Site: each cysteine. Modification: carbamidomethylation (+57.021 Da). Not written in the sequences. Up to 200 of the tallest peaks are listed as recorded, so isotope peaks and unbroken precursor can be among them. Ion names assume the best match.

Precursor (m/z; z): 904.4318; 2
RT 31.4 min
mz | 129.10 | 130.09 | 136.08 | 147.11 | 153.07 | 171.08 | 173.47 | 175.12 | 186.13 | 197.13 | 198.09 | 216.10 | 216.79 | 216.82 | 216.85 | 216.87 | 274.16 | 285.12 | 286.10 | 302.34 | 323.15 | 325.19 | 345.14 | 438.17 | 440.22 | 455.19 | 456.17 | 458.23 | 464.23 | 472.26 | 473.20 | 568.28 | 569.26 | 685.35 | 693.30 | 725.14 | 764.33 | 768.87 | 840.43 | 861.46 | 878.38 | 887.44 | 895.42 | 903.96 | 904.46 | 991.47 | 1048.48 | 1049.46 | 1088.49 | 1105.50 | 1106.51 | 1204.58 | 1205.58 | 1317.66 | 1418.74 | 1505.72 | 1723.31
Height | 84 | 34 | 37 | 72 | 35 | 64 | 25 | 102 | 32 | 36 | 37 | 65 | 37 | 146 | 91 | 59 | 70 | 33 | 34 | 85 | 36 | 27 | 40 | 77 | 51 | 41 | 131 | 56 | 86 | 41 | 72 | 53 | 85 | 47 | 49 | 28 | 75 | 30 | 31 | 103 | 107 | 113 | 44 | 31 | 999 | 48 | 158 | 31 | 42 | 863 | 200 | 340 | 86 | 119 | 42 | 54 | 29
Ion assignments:
| m/z | ion |
|---|---|
| 175.12 | y1 |
| 198.09 | b2-H2O |
| 216.10 | b2 |
| 285.12 | b3-H2O |
| 286.10 | b3-NH3 |
| 464.23 | y4 |
| 473.20 | b5-H2O |
| 685.35 | b7-H2O |
| 693.30 | y6 |
| 764.33 | y7 |
| 878.38 | y8 |
| 895.42 | precursor-H2O²⁺ |
| 991.47 | y9 |
| 1048.48 | y10 |
| 1088.49 | y11-NH3 |
| 1105.50 | y11 |
| 1106.51 | y11 isotope |
| 1204.58 | y12 |
| 1205.58 | y12 isotope |
| 1317.66 | y13 |
| 1505.72 | y15 |
Candidates, best first:
1. QSSSTLVGGLNANDSMAR (prob. 0.99)
Modifications: none; Calculated monoisotopic mass: 1806.8530 Da; Cleavages seen: 12 of 17; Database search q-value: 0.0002; Order taken from the database: Q1-S2, S4-T5, N13-D14, S15-A17

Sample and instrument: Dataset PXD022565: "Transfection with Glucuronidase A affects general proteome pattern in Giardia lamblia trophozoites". The sample was obtained from Giardia duodenalis assemblage B. Experimental condition: strain: WBC6; material: trophozoites; genotype: wild type (untransfected); medium: modified TYI-S-33. The digestion used trypsin. Instrument = Q Exactive HF; fragmentation = HCD.